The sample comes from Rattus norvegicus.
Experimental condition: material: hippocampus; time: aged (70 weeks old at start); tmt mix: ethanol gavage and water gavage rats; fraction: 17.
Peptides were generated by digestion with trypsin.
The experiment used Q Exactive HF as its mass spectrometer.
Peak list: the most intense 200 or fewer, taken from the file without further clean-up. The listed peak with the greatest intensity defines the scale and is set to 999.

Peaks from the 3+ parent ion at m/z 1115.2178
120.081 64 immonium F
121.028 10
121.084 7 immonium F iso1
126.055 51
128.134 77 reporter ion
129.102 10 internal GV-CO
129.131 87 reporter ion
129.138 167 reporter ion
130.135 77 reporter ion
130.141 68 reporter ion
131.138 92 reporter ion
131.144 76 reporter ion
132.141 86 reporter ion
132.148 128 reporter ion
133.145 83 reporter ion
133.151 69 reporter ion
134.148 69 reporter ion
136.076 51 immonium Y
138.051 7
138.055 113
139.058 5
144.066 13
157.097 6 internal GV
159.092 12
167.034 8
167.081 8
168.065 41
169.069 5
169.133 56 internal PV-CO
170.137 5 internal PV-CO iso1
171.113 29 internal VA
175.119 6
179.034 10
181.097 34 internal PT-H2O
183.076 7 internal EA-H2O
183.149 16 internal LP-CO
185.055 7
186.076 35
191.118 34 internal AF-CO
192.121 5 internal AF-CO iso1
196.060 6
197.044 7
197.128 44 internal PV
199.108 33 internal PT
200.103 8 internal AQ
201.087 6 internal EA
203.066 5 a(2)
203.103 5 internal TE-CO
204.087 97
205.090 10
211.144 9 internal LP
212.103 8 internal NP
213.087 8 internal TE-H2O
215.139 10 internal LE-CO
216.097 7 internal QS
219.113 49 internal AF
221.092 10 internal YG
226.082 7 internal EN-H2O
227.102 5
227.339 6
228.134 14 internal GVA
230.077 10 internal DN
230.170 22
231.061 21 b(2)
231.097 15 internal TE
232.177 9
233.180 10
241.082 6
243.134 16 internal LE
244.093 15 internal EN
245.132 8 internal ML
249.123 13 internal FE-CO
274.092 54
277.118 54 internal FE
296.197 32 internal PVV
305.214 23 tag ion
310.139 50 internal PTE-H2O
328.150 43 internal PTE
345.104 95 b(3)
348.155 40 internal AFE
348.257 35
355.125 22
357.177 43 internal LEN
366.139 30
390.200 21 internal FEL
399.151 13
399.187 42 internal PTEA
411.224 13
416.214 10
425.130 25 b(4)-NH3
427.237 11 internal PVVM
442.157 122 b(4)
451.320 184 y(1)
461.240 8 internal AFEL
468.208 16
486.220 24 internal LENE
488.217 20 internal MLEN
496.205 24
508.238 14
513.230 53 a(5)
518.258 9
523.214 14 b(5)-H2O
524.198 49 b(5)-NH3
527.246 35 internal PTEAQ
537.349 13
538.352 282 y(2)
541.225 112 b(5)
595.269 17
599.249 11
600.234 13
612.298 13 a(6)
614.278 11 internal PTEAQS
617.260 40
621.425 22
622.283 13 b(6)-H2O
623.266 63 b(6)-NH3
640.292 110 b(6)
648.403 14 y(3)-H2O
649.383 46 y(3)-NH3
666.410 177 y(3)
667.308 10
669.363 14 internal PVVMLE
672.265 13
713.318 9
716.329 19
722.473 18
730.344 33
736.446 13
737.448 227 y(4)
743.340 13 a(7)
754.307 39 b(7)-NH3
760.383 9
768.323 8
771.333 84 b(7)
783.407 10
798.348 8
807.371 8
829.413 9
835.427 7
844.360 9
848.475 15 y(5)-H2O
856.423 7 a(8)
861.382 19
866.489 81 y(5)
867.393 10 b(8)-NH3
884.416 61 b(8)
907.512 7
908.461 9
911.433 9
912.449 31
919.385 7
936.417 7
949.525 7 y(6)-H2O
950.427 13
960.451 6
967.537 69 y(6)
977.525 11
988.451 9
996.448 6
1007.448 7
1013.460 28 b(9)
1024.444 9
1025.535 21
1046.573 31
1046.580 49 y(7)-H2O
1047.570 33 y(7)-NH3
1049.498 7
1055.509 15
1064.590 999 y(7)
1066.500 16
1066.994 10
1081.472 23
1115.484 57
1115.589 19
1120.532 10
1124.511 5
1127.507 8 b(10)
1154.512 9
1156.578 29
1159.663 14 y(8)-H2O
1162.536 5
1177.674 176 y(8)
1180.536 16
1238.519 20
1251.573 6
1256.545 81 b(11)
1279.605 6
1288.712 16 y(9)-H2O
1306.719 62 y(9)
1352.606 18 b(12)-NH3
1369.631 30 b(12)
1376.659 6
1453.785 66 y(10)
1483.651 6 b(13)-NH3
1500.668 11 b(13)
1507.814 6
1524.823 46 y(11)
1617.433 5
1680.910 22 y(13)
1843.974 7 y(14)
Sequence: DDNPVVMLENELMYGVAFELPTEAQSK(tmtpro) - 0.99
Monoisotopic mass: 3342.6324 Da
Precursor mass error: -0.3 ppm
Backbone bonds with an ion: 24 of 26
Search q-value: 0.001
Taxon: Rattus norvegicus
Order taken from the database: G15-V16